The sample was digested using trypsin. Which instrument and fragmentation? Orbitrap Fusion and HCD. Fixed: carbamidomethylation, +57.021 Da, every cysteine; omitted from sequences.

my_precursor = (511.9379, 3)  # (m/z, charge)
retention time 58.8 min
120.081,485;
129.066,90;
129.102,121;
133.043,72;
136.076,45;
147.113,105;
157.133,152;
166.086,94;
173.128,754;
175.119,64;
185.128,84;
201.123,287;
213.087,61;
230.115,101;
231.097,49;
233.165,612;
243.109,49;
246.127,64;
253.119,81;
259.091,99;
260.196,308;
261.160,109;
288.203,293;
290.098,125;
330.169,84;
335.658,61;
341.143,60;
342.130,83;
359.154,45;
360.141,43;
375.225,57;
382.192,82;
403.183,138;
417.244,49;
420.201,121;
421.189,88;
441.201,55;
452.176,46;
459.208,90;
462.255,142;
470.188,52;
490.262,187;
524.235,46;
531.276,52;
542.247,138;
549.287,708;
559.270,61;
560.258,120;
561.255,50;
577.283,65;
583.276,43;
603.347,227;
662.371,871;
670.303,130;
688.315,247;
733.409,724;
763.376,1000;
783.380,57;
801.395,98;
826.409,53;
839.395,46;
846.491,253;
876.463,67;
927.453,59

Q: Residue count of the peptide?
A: Peptide length = 14 residues.

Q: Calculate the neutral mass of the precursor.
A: Neutral mass = 3 × (m/z − 1.00728) = 1532.792 Da.

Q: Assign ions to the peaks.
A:
m/z 147.11: y1 +K
m/z 260.20: y2 +L
m/z 375.23: y3 +D
m/z 462.26: y4 +S
m/z 549.29: y5 +S
m/z 662.37: y6 +L
m/z 733.41: y7 +A
m/z 846.49: y8 +L
m/z 201.12: b2 +SL
m/z 330.17: b3 +E
m/z 459.21: b4 +E
m/z 560.26: b5 +T
m/z 688.32: b6 +Q
m/z 801.40: b7 +L
m/z 129.10: y1-H2O
m/z 531.28: y5-H2O
m/z 441.20: b4-H2O
m/z 542.25: b5-H2O
m/z 670.30: b6-H2O
m/z 783.38: b7-H2O
m/z 173.13: a2
m/z 157.13: internal LA-CO
m/z 185.13: internal LA
m/z 213.09: internal ET-H2O
m/z 230.12: internal TQ
m/z 231.10: internal ET
m/z 259.09: internal EE
m/z 290.10: internal SSD
m/z 341.14: internal ETQ-H2O
m/z 342.13: internal EET-H2O
m/z 359.15: internal ETQ
m/z 360.14: internal EET
m/z 403.18: internal LSSD

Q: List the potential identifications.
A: SLEETQLALSSDLK
Assignment confidence: confident

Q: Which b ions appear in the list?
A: b2, b3, b4, b5, b6 and b7.

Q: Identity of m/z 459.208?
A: The ion b4 accounts for m/z 459.208: the first 4 residues (SLEE), charge 1+.

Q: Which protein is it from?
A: Cytoskeleton-associated protein 4 (Ckap4, D3ZH41), residues 450 to 463.

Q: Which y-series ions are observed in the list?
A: y1, y2, y3, y4, y5, y6, y7 and y8.